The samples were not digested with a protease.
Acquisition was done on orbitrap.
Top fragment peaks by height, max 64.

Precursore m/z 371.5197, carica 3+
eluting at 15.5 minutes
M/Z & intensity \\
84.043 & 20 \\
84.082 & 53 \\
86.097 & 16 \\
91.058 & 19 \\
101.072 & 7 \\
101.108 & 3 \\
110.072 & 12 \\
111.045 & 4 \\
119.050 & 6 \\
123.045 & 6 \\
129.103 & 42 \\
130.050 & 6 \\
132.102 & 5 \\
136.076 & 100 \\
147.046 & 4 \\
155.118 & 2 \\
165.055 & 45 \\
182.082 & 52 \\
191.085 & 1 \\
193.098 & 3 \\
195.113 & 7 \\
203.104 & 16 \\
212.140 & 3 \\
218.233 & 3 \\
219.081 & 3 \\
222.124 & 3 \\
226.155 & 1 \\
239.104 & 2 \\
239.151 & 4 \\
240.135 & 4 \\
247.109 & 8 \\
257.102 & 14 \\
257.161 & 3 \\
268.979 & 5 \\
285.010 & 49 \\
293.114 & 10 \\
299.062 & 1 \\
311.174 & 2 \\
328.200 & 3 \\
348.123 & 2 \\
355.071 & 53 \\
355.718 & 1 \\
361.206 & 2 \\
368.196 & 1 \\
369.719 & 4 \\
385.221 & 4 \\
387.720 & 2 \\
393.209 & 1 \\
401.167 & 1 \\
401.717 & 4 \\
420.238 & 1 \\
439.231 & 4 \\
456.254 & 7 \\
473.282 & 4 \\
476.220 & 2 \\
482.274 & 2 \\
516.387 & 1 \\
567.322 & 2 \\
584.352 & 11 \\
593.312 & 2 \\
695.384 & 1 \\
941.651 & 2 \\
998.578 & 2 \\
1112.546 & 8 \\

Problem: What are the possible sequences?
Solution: KQQAKM(ox)AEY, probability 99%

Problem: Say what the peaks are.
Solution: [(182.082, "y1"), (257.161, "b2"), (385.221, "b3"), (456.254, "b4"), (584.352, "b5"), (401.717, "b7^2"), (293.114, "y2-18"), (239.151, "b2-18"), (240.135, "b2-17"), (368.196, "b3-17"), (439.231, "b4-17"), (567.322, "b5-17"), (101.108, "a1"), (1112.546, "precursor"), (328.200, "internal QAK"), (348.123, "internal M(ox)AE"), (476.220, "internal KM(ox)AE"), (84.043, "E-18 immonium"), (84.082, "K-17 immonium"), (101.072, "Q immonium"), (136.076, "Y immonium")]

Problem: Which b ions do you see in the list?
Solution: b2, b3, b4, b5 and b7.

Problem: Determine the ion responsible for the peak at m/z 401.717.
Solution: Identity of m/z 401.717: b7^2 - the first 7 residues (KQQAKMA), charge 2+.